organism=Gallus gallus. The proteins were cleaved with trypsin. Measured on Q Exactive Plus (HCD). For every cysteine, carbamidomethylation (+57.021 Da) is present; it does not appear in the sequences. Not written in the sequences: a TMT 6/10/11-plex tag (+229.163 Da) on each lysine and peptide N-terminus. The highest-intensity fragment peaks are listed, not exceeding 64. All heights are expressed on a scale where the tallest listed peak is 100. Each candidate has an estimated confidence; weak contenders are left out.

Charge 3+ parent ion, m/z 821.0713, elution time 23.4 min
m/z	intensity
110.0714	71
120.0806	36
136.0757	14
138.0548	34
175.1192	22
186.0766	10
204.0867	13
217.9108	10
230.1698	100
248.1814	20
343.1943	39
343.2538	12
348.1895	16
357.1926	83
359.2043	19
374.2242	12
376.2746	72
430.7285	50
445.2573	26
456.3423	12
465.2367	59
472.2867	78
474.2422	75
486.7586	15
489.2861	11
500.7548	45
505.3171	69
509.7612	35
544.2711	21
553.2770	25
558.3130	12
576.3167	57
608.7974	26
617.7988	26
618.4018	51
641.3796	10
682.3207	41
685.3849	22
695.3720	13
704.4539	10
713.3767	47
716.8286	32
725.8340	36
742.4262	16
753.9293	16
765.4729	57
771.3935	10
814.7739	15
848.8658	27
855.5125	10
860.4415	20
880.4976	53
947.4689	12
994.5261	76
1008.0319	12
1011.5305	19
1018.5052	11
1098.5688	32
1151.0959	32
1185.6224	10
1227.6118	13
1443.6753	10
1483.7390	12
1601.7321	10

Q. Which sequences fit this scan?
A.
- ATSSHFSASEESMDFIEK	near certain

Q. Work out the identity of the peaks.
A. 230.1698 (intact tag), 357.1926 (b5++), 474.2422 (b7++), 376.2746 (y1+), 110.0714 (H immonium), 505.3171 (y2+), 465.2367 (b7-H2O++), 576.3167 (b4+), 765.4729 (y4+), 880.4976 (y5+), 618.4018 (y3+), 430.7285 (b6++), 713.3767 (b5+), 500.7548 (b8-H2O++), 682.3207 (b11++), 725.8340 (b12++), 120.0806 (F immonium), 509.7612 (b8++), 716.8286 (b12-H2O++), 1098.5688 (y7+), 848.8658 (b14++), 617.7988 (b10++), 608.7974 (b10-H2O++), 553.2770 (b9++), 685.3849 (a5+), 544.2711 (b9-H2O++), 860.4415 (b6+), 1011.5305 (y6+), 348.1895 (b5-H2O++), 1227.6118 (y8+), 695.3720 (b5-H2O+), 947.4689 (b7+), 558.3130 (b4-H2O+), 489.2861 (b3+), 1018.5052 (b8+), 1443.6753 (y10+)

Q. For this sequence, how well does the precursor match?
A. m/z calculated: 821.0701. Resulting error: +1.5 ppm.

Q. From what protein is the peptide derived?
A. Zinc finger MYND-type containing 8 (ZMYND8, A0A8V1A2C7), residues 479 to 496.

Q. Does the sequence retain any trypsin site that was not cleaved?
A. Missed cleavages: none.